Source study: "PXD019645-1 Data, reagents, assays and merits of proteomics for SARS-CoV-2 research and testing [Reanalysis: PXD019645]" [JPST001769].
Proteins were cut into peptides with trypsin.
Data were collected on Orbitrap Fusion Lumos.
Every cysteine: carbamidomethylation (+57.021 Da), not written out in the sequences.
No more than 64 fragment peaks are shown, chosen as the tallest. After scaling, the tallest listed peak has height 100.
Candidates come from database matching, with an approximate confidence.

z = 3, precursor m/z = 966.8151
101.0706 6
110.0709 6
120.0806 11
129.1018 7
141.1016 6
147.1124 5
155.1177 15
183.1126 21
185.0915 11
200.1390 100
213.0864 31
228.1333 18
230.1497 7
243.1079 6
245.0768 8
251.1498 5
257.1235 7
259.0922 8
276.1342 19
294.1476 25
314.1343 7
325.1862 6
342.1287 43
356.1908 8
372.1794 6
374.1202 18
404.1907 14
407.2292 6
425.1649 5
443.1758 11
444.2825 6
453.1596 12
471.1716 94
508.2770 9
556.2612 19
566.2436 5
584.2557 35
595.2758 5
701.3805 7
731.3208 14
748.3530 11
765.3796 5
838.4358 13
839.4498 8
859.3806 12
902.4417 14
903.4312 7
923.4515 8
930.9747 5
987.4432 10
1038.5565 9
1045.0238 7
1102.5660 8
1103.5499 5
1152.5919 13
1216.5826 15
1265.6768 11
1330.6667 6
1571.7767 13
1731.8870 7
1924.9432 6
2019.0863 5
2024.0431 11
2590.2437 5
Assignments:
101.0706: imm Q
110.0709: imm H
120.0806: imm F
129.1018: y_1-H2O
147.1124: y_1
200.1390: a_2
228.1333: b_2
230.1497: y_2-CH4SO
276.1342: y_2-H2O
294.1476: y_2
325.1862: b_3
342.1287: internal PDE
356.1908: internal QLN
374.1202: internal DEE
404.1907: internal FQQ
407.2292: y_3
444.2825: y_4-CH4SO
471.1716: internal PDEE
508.2770: y_4
584.2557: internal PDEEI
701.3805: y_6-CH4SO
731.3208: internal PDEEIF
748.3530: y_6-NH3
765.3796: y_6
838.4358: y_7-CH4SO
902.4417: y_7
1038.5565: y_9-CH4SO
1102.5660: y_9
1152.5919: y_10-CH4SO
1216.5826: y_10
1265.6768: y_11-CH4SO
1571.7767: y_13
2024.0431: y_17-CH4SO
Ranking: {"NLPDEEIFQQLNQLNSLHQETIM(+15.99)K": "90%"}
Modifications: oxidation on M23
Formula: C125H200N34O43S
Calculated monoisotopic mass: 2897.4229 Da
Observed mass: 2897.423 Da
Residues whose order the peaks leave open: N1-L2, D4-L11, N12-L14, S16-L17, Q19-E20